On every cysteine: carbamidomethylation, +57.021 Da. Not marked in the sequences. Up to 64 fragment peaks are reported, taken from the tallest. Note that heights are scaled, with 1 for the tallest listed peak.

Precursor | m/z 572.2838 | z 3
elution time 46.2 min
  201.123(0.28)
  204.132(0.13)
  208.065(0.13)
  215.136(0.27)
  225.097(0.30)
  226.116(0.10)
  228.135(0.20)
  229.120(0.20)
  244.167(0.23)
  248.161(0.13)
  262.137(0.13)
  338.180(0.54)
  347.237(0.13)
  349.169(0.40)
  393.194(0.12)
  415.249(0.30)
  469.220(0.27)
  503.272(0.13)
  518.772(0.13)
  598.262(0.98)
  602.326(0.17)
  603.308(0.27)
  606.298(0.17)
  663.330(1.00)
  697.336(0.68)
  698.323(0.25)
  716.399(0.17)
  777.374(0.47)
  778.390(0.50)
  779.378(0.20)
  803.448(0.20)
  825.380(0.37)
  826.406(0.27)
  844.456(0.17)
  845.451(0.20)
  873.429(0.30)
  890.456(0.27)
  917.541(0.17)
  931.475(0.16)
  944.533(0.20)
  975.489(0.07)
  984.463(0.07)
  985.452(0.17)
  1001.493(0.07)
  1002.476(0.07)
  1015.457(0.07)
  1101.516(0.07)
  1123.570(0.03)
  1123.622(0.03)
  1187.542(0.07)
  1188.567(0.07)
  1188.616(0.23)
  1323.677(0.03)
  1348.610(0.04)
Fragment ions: 262.137 (y2); 349.169 (y3); 606.298 (y6); 663.330 (y7); 777.374 (y8); 890.456 (y9); 225.097 (b2); 338.180 (b3); 469.220 (b4); 598.262 (b5); 697.336 (b6); 825.380 (b7); 873.429 (y9-NH3); 1001.493 (y10-NH3); 201.123 (internal SI); 228.135 (internal VQ)
Likeliest peptide: SHLMEVQLNGGSISDK
Match probability: 99%
Molecular formula: C71H119N21O26S | Calculated monoisotopic mass: 1713.8356 Da | Matched intensity: 52% | Bond coverage: 11 of 15 | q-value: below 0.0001 | Neutral mass: 1713.830 Da | Stretches of unproven order: S1-H2, G11-I13, D15-K16

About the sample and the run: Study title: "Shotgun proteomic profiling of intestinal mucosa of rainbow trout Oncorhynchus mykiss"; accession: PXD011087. The sample originates from Oncorhynchus mykiss. Recorded for this sample: material: posterior intestinal mucosa; treatment: mock exposure (sterile tryptic soya broth); time: 3 days post exposure; extract: FASP tryptic digest. Digested with trypsin. MS instrument: TripleTOF 5600.